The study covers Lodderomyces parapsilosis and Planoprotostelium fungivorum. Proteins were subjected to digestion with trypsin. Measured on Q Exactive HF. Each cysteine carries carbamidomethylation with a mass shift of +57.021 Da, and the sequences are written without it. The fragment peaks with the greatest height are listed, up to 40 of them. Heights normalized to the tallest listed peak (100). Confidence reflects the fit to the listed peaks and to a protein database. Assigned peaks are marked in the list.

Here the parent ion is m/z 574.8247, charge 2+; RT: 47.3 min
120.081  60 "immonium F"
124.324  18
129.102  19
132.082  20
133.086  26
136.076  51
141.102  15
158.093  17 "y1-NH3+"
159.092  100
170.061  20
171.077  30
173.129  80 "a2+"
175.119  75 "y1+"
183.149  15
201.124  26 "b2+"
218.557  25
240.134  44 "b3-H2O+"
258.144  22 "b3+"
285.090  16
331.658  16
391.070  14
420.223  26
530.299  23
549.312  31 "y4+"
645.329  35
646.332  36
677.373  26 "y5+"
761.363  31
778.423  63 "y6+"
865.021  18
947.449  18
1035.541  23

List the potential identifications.
1. LSGLTQFQVR	99%